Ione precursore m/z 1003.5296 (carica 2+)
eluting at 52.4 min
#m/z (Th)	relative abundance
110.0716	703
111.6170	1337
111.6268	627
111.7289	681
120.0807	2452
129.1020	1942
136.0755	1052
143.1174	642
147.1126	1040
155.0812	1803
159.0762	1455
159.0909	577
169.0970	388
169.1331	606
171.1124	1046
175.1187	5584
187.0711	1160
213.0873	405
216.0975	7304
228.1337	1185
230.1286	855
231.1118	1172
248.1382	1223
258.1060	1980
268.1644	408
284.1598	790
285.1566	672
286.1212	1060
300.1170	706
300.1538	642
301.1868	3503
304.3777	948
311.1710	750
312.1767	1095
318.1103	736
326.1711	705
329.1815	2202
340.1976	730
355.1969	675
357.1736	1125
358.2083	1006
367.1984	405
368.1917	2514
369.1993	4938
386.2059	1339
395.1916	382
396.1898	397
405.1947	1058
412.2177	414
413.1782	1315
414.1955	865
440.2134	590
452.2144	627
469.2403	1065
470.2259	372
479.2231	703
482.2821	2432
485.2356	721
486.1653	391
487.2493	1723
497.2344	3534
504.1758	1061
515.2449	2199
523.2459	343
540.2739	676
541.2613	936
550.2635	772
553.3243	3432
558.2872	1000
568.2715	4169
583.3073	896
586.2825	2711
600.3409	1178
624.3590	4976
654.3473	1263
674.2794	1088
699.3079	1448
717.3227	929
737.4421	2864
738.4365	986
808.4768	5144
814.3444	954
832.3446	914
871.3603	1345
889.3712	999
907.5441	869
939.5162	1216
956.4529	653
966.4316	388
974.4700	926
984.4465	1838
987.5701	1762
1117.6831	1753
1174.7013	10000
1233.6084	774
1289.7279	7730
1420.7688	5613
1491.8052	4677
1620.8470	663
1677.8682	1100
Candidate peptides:
* TGGLGEAMDGLPVALAALGHR (prob. 99%)
Calculated monoisotopic mass: 2005.0415 Da
Cleavages seen: 18 of 20
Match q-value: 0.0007
Neutral mass: 2005.045 Da
Stretches of unproven order: T1-G2, L11-P12
Annotated peaks:
y1: 175.12
y2: 312.18
y3: 369.20
y4: 482.28
y5: 553.32
y6: 624.36
y7: 737.44
y8: 808.48
y9: 907.54
y11: 1117.68
y12: 1174.70
y13: 1289.73
y14: 1420.77
y15: 1491.81
y16: 1620.85
y17: 1677.87
b2: 159.08
b3: 216.10
b4: 329.18
b5: 386.21
b6: 515.24
b7: 586.28
b8: 717.32
b9: 832.34
b10: 889.37
y10-NH3: 987.57
b4-H2O: 311.17
b5-H2O: 368.19
b6-H2O: 497.23
b7-H2O: 568.27
b8-H2O: 699.31
b9-H2O: 814.34
b10-H2O: 871.36
b11-H2O: 984.45
a4: 301.19
a5: 358.21
a6: 487.25
a7: 558.29
internal-GL-CO: 143.12
internal-GL: 171.11
internal-GE: 187.07
internal-GGL: 228.13
internal-GEA: 258.11
internal-GLP: 268.16
internal-GGLG: 285.16
internal-LGE: 300.15
internal-AMD: 318.11
internal-GLGE: 357.17
imm(H): 110.07

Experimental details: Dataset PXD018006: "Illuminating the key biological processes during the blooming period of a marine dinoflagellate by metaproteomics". Origin (species): Prorocentrum donghaiense. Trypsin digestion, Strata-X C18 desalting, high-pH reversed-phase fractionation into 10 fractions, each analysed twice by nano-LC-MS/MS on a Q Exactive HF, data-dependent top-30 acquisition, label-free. The sample: material: cells (field phytoplankton); setting: coastal sea, dinoflagellate bloom area; extract: tryptic peptides, high-pH reversed-phase fraction. The proteins were cleaved with trypsin. Peptides were fragmented with HCD and the spectra were recorded on Q Exactive HF.